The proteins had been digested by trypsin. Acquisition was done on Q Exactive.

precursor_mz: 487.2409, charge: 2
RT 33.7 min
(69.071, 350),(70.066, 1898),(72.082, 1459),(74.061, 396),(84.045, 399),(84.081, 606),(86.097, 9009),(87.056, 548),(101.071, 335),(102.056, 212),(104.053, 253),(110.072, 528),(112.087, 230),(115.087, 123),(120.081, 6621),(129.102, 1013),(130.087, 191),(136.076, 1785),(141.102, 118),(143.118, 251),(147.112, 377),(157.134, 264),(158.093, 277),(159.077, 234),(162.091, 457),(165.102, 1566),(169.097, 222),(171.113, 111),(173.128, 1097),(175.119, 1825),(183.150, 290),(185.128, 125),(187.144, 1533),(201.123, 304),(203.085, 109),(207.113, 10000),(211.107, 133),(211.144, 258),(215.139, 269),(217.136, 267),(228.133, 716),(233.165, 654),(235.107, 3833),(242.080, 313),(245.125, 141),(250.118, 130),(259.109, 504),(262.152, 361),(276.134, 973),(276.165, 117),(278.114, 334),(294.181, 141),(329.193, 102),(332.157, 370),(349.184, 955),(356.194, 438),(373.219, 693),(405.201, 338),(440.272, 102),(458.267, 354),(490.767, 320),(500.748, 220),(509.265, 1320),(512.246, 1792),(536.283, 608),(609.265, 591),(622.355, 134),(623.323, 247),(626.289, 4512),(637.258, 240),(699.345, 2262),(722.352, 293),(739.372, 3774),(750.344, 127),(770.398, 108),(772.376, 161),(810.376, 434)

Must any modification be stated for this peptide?
No, none.

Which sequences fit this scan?
SFINYSSR
How sure: secure, 99%

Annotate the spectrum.
  86.097 imm(L/I)
  87.056 imm(N)
  112.087 imm(R-NH3)
  120.081 imm(F)
  136.076 imm(Y)
  158.093 y1-NH3
  175.119 y1
  207.113 a2
  228.133 internal-IN
  235.107 b2
  245.125 y2-NH3
  250.118 internal-NY-CO
  262.152 y2
  278.114 internal-NY
  332.157 y3-NH3
  349.184 y3
  512.246 y4
  609.265 y5-NH3
  626.289 y5
  722.352 y6-NH3
  739.372 y6

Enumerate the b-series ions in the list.
b2.